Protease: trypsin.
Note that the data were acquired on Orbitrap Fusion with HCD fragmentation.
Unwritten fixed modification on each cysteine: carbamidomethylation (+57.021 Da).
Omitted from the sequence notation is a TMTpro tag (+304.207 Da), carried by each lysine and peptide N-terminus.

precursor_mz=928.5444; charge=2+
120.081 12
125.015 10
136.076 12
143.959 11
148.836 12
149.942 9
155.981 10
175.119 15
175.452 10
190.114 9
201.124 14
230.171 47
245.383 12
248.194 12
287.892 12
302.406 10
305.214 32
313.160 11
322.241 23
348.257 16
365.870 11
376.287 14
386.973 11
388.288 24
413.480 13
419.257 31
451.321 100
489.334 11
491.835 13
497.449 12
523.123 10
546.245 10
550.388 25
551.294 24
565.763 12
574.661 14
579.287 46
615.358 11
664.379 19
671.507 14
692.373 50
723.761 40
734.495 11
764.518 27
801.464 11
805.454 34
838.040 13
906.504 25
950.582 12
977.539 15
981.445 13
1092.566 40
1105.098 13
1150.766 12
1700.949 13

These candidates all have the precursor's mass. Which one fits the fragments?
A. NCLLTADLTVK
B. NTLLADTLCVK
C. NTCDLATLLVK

A (NCLLTADLTVK). Looking at matched b and y ions, we get 11 for A, 3 for B and 3 for C.

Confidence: very high, 99%
Annotated peaks: 451.321 (y1); 550.388 (y2); 764.518 (y4); 950.582 (y6); 419.257 (b1); 579.287 (b2); 692.373 (b3); 805.454 (b4); 906.504 (b5); 977.539 (b6); 1092.566 (b7); 551.294 (a2); 664.379 (a3); 201.124 (int(TV)); 305.214 (intact tag)